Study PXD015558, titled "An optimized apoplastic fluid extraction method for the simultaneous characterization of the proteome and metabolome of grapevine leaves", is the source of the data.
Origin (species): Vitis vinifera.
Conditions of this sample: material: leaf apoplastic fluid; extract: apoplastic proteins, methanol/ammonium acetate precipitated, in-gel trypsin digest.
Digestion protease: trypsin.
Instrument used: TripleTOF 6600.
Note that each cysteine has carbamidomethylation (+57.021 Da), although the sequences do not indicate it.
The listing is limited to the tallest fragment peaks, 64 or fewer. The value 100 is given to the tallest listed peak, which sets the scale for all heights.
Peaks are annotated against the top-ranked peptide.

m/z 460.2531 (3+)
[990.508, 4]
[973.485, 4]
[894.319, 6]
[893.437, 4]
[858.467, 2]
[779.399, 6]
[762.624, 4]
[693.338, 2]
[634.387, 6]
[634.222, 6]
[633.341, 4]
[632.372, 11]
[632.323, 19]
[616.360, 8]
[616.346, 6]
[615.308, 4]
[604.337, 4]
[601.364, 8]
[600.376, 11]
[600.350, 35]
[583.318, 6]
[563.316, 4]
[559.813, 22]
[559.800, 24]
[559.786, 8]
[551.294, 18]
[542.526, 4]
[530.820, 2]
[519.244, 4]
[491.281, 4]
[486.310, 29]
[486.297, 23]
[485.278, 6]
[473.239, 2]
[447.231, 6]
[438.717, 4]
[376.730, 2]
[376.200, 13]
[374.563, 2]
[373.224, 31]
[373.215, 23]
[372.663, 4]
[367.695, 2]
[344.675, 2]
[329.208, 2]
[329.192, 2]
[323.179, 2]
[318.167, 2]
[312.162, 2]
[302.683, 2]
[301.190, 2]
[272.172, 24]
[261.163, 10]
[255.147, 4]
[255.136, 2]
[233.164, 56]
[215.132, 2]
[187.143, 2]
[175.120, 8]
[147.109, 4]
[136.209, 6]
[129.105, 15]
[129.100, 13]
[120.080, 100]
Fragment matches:
| m/z | ion |
|---|---|
| 175.120 | y(1) +R |
| 272.172 | y(2) +P |
| 373.224 | y(3) +T |
| 486.297 | y(4) +L |
| 600.350 | y(5) +N |
| 438.717 | y(7)++ +EF |
| 990.508 | y(8) +N |
| 559.800 | y(9)++ +K |
| 616.346 | y(10)++ +I |
| 261.163 | b(2) +FI |
| 632.323 | b(5) +KNE |
| 779.399 | b(6) +F |
| 893.437 | b(7) +N |
| 447.231 | b(7)++ |
| 255.147 | y(2)-NH3 |
| 583.318 | y(5)-NH3 |
| 858.467 | y(7)-H2O |
| 973.485 | y(8)-NH3 |
| 551.294 | y(9)-NH3++ |
| 485.278 | b(4)-H2O |
| 615.308 | b(5)-NH3 |
| 233.164 | a(2) |
| 120.080 | immonium F |
First choice: FIKNEFNLTPR
Chance of being right: 99%
PTMs: none
Elemental formula: C64H99N17O17
Precursor error: -2.2 ppm
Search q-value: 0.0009
Neutral mass: 1377.737 Da
Order not shown by the fragments: none